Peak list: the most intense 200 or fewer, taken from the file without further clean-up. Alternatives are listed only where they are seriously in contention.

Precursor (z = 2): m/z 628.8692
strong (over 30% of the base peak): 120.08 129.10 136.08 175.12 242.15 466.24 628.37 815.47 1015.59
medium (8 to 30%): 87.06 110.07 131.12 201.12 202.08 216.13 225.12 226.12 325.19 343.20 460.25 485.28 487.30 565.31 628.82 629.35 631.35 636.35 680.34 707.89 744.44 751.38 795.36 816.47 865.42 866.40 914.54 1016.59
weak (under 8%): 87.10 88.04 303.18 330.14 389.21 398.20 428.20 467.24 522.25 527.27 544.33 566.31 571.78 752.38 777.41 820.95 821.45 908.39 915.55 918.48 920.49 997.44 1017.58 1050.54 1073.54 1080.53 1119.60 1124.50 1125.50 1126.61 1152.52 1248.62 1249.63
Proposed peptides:
#1 LQTVALSQQIR	0.99
Elemental formula: C54H97N17O17
Calculated monoisotopic mass: 1255.7248 Da
Intensity explained: 28%
Backbone bonds with an ion: 7 of 10
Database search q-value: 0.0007
Protein's organism: Mus musculus
Order not fixed by the main ion series: L1-Q2, Q8-I10
Ion assignments: 175.12 y1, 225.12 b2-NH3, 242.15 b2, 325.19 b3-H2O, 343.20 b3, 544.33 y4, 631.35 y5, 744.44 y6, 815.47 y7, 816.47 y7 M+1, 914.54 y8, 915.55 y8 M+1, 1015.59 y9, 1016.59 y9 M+1

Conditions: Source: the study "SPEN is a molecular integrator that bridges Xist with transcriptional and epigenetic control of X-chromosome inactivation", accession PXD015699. organism=Mus musculus. The sample: material: nuclear extract; extract: GFP-trap immunoprecipitate. Cleaved with trypsin. The measurements used Q Exactive HF-X as the mass spectrometer and HCD for fragmentation.